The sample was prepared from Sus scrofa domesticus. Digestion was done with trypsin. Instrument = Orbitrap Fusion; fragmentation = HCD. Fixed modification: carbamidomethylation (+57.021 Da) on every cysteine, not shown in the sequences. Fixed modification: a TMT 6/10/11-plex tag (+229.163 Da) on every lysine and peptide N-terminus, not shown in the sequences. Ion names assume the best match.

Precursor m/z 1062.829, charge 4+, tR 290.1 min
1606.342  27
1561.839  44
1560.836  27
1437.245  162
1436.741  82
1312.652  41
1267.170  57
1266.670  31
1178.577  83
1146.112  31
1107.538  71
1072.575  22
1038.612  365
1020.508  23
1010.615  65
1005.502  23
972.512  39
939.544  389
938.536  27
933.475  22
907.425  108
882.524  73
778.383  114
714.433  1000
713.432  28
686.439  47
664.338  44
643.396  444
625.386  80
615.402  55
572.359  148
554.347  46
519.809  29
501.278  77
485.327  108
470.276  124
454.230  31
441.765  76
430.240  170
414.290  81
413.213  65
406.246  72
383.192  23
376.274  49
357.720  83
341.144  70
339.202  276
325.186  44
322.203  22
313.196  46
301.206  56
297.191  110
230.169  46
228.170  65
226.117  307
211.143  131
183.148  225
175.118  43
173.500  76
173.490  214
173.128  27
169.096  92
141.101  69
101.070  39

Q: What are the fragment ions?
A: 175.118: y1, 430.240: y4, 501.278: y5, 664.338: y6, 778.383: y7, 907.425: y8, 1020.508: y9, 1107.538: y10, 1178.577: y11, 1560.836: y15, 1266.670: y23 2+, 1436.741: y26 2+, 301.206: b1, 414.290: b2, 485.327: b3, 572.359: b4, 643.396: b5, 714.433: b6, 882.524: b8, 939.544: b9, 1038.612: b10, 413.213: y4-NH3, 554.347: b4-H2O, 625.386: b5-H2O, 615.402: a5, 686.439: a6, 1010.615: a10, 141.101: int(AP-CO), 169.096: int(AP), 183.148: int(PL-CO), 211.143: int(PL), 226.117: int(QP), 325.186: int(PAGV), 339.202: int(PLQ), 341.144: int(PQD), 383.192: int(LPN(deam)G), 454.230: int(PQDL), 101.070: imm Q, 230.169: intact tag, 1267.170: y23 2+ iso1, 1437.245: y26 2+ iso1, 1561.839: y15 iso1

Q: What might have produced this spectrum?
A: ALASAAPAGVPLQPQDLEFTRLPN(deam)GLVIASLENYAPASR 85%

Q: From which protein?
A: Cytochrome b-c1 complex subunit 2, mitochondrial (A0A480ZC83), residues 25 to 63 (not unique: other genes encoding it, 6).